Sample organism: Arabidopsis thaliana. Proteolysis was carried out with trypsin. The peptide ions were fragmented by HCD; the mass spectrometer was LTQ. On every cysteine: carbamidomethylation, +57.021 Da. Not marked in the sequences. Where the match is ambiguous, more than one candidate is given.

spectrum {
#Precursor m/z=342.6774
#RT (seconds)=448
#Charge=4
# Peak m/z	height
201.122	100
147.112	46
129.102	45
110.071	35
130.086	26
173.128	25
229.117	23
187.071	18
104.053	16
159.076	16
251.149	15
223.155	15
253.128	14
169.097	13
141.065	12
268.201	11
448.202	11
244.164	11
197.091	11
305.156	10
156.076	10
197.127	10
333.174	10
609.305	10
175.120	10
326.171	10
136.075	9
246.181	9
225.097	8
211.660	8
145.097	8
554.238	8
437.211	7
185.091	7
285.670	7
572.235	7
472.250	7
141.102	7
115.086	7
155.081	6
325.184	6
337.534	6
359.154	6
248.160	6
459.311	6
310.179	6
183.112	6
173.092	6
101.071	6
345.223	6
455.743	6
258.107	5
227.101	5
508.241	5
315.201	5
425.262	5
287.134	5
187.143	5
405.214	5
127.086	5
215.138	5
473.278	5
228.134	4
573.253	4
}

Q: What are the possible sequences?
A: ADATVTTVHSHTK [99%]

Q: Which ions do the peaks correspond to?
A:
* 147.112 = y1 +K
* 248.160 = y2 +T
* 472.250 = y4 +SH
* 609.305 = y5 +H
* 305.156 = y5 2+
* 405.214 = y7 2+ +TV
* 455.743 = y8 2+ +T
* 187.071 = b2 +AD
* 258.107 = b3 +A
* 359.154 = b4 +T
* 129.102 = y1-H2O
* 130.086 = y1-NH3
* 159.076 = a2
* 110.071 = imm. H

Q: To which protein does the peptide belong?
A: Bifunctional protein FolD 2 (FOLD2, Q9LHH7), residues 190 to 202; the same sequence is also encoded elsewhere (other genes: 1).

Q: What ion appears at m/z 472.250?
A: The peak at m/z 472.250 is y4: the last 4 residues (SHTK), charge 1+.